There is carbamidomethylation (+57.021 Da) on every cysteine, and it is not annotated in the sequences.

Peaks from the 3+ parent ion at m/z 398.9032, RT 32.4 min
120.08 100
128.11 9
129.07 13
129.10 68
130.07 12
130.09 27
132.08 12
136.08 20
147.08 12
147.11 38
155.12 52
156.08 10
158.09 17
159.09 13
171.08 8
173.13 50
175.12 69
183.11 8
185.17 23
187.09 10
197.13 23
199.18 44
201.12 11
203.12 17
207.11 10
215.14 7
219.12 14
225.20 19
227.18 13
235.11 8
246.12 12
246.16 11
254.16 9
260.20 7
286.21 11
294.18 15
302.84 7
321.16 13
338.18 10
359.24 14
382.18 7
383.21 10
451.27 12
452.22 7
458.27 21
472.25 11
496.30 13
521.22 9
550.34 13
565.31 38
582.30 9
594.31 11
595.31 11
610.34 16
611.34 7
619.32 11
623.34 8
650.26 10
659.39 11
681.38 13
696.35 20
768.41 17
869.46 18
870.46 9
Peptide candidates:
1) LLVTSANHLAR (99%)
Chemical formula: C52H91N17O15; Precursor mass error: -0.2 ppm; Intensity explained: 21%; Bond coverage: 9 of 10; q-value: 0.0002; Peptide ends: one end was not made by the enzyme; Order not shown by the fragments: none
Explained peaks: 158.09 y(1)-NH3+, 175.12 y(1)+, 199.18 a(2)+, 227.18 b(2)+, 246.16 y(2)+, 359.24 y(3)+, 496.30 y(4)+, 610.34 y(5)+, 681.38 y(6)+, 768.41 y(7)+, 869.46 y(8)+

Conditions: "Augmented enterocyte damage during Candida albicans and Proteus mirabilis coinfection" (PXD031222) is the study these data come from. Species listed for the study: Candida albicans and Proteus mirabilis HI4320. Sample details: strain: HI4320; medium: KBM cell culture medium; treatment: none (unconditioned medium); time: 5 h. Proteins were digested with trypsin. The peptides were measured on Q Exactive HF.